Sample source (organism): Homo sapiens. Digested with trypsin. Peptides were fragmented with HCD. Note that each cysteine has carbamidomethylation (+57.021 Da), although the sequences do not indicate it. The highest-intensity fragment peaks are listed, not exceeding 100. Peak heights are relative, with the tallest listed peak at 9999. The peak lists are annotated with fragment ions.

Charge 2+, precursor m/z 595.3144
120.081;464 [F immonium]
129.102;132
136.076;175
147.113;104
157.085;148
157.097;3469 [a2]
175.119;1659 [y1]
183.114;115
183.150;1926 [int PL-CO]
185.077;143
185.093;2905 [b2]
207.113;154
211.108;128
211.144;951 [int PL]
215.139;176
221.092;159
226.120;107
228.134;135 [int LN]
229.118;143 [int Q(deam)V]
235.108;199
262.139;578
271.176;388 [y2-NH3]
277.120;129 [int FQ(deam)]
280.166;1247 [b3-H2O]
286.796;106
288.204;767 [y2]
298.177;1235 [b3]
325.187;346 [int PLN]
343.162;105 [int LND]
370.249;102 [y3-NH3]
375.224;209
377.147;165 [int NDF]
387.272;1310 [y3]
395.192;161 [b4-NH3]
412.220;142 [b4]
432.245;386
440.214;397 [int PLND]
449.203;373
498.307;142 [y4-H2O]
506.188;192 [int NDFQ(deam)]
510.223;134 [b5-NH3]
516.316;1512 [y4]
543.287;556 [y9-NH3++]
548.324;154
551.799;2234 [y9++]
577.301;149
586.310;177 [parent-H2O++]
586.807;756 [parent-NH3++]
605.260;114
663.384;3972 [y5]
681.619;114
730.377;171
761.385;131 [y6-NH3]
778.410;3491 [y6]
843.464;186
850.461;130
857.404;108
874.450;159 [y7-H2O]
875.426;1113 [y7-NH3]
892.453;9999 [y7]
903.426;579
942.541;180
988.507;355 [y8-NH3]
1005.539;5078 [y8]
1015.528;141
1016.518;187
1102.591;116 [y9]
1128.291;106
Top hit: SPLNDFQ(deam)VLR [near certain]
Modified residues: deamidation on Q7
Theoretical neutral mass: 1188.6139 Da
Precursor error: +0.3 ppm
Intensity explained: 89%
Protein's organism: Homo sapiens